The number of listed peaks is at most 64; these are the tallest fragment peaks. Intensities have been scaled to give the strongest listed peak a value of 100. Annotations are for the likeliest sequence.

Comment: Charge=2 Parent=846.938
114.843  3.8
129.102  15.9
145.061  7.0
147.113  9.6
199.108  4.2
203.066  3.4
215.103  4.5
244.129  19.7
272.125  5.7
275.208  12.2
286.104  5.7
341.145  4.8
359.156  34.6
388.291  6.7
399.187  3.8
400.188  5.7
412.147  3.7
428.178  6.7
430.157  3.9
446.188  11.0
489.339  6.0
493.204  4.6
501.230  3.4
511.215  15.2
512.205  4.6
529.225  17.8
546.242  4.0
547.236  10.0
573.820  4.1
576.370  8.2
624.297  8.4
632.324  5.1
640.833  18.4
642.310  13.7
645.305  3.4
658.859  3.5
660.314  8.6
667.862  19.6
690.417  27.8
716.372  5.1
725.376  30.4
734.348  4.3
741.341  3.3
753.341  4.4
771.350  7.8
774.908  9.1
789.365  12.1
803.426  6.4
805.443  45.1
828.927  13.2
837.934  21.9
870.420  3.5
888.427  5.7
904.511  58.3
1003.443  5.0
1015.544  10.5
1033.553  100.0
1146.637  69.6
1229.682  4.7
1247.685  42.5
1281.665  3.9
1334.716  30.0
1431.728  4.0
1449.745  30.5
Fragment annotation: {"y1-H2O+": 129.10, "b2+": 145.06, "y1+": 147.11, "int DS": 203.07, "int VD": 215.10, "b3+": 244.13, "int GVD": 272.13, "y2+": 275.21, "b4-H2O+": 341.15, "b4+": 359.16, "y3+": 388.29, "b5-H2O+": 428.18, "b5+": 446.19, "y4+": 489.34, "b6-H2O+": 529.23, "b6+": 547.24, "y10++": 573.82, "y5+": 576.37, "a7+": 632.32, "b7-H2O+": 642.31, "y12-H2O++": 658.86, "b7+": 660.31, "y12++": 667.86, "y6+": 690.42, "y13-H2O++": 716.37, "y13++": 725.38, "b8-H2O+": 771.35, "y14++": 774.91, "b8+": 789.37, "y15++": 803.43, "y7+": 805.44, "precursor-H2O++": 837.93, "b9-H2O+": 870.42, "b9+": 888.43, "y8+": 904.51, "y9-H2O+": 1015.54, "y9+": 1033.55, "y10+": 1146.64, "y11-H2O+": 1229.68, "y11+": 1247.69, "y12+": 1334.72, "y13-H2O+": 1431.73, "y13+": 1449.75}
Possible peptides: {"SGVDSTLEVDNSTLKK": 0.99}
Elemental formula: C70H121N19O29 | Intensity explained: 86% | Bond coverage: 15 of 15 | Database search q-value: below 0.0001 | From protein: Nucleotide sugar dehydrogenase (Celly_2638, F0R9W0) | Position in protein: 41-56 | Protein's organism: Cellulophaga lytica

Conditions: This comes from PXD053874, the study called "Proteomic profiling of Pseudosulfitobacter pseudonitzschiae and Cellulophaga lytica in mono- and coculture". The study covers Cellulophaga lytica and Pseudosulfitobacter pseudonitzschiae. Conditions of this sample: material: cells from agar colonies; medium: RMAR agar (1.2% agar). Proteolytic enzyme: trypsin. Spectra were acquired by HCD fragmentation; the instrument was Orbitrap Exploris 480.